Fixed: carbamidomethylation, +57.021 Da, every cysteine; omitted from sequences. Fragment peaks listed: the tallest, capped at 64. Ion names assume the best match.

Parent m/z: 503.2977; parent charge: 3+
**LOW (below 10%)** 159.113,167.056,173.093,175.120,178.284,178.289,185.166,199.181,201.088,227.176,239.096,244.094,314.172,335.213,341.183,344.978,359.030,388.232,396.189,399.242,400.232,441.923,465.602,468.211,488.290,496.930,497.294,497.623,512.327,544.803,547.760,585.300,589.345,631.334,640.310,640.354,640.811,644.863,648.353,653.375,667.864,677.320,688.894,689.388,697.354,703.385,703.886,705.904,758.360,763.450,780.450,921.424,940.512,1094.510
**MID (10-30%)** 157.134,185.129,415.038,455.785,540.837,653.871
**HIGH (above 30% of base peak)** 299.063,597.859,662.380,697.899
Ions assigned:
175.12,y1+ +R
400.23,y3+ +PQ
335.21,y5++ +IR
399.24,y6++ +Q
455.79,y7++ +I
512.33,y8++ +L
540.84,y9++ +G
597.86,y10++ +N
662.38,y11++ +E
441.92,y11+++
697.90,y12++ +A
465.60,y12+++
185.13,b2+ +LA
314.17,b3+ +E
780.45,y6-NH3+
589.35,y10-NH3++
653.38,y11-H2O++
653.87,y11-NH3++
688.89,y12-H2O++
689.39,y12-NH3++
468.21,b5-NH3+
157.13,a2+
497.29,precursor-H2O+++
497.62,precursor-NH3+++
173.09,int AE-CO
199.18,int LI-CO
201.09,int AE
227.18,int LI
244.09,int EN
First choice: LAENGLIQIRPQR, 0.99
Error: +5.4 ppm; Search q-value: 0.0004; Protein: Uncharacterized HTH-type transcriptional regulator YdfH (ydfH, P0ACM3); Position in protein: 59-71; Protein's organism: Escherichia coli; Measured neutral mass: 1506.871 Da

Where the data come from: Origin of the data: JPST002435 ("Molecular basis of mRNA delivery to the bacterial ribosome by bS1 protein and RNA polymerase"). The material is from Escherichia coli. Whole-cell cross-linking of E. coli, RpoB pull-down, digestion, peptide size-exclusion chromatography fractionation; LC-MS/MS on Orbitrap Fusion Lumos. Conditions of this sample: fraction: peptide SEC fraction 11. Proteins were proteolysed with trypsin. Run on Orbitrap Fusion Lumos, fragmented with HCD.